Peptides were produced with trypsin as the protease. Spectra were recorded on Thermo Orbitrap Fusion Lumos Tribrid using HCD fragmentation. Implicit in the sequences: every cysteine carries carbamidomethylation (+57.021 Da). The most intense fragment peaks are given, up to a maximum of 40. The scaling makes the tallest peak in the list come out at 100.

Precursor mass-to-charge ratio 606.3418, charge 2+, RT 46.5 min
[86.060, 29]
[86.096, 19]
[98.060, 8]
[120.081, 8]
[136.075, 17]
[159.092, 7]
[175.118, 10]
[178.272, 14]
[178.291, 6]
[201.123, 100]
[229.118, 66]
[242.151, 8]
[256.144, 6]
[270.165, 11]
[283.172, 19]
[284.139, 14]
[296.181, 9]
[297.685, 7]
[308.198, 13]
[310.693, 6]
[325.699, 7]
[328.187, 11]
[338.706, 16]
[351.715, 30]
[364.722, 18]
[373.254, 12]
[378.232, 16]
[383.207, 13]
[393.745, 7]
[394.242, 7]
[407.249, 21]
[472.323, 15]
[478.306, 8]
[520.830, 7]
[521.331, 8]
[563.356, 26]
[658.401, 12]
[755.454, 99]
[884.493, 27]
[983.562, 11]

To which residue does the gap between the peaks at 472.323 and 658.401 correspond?
The two peaks differ by 186.078; this matches tryptophan (W), residue mass 186.079.

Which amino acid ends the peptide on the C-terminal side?
Arginine, R.

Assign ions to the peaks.
m/z 175.118: y1
m/z 373.254: y3
m/z 472.323: y4
m/z 658.401: y5
m/z 755.454: y6
m/z 378.232: y6++
m/z 884.493: y7
m/z 983.562: y8
m/z 229.118: b2
m/z 328.187: b3
m/z 201.123: a2
m/z 256.144: PW-CO internal
m/z 284.139: PW internal
m/z 383.207: PWV internal
m/z 86.096: Imm-L/I
m/z 159.092: Imm-W

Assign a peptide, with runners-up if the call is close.
DLVEPWVVVR
Reliability: high
Other possibilities: -

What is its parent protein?
Ephrin type-B receptor 4 (EPHB4, P54760), residues 385 to 394.